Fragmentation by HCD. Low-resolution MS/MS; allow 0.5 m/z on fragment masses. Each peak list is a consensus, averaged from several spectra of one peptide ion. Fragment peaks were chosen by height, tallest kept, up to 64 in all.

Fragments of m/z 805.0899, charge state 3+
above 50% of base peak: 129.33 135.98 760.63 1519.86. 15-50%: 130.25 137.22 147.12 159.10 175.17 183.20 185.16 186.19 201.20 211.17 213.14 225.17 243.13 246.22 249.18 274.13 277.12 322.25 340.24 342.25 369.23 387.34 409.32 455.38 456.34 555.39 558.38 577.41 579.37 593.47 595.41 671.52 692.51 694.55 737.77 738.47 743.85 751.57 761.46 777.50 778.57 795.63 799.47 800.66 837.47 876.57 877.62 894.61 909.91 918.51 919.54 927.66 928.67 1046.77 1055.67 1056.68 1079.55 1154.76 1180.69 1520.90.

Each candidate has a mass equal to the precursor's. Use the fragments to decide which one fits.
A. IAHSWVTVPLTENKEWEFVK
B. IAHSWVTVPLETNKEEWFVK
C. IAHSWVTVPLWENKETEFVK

B: IAHSWVTVPLETNKEEWFVK. Matched fragment ions of the b and y series: 15 for A, 17 for B and 13 for C.

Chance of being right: 99%
Matched peaks: 760.63: y12^2; 1519.86: y12; 1520.90: y12+i; 322.25: b3; 777.50: b7-18; 147.12: y1; 876.57: b8-18; 743.85: y18^3; 799.47: precursor-18^3; 246.22: y2; 894.61: b8; 185.16: b2; 159.10: W immonium; 1180.69: y9; 837.47: y6; 694.55: b6; 409.32: b4; 751.57: y12-18^2; 577.41: b5-18; 877.62: b8-18+i; 579.37: y4; 1079.55: y8; 595.41: b5; 1046.77: y17^2; 778.57: b7-18+i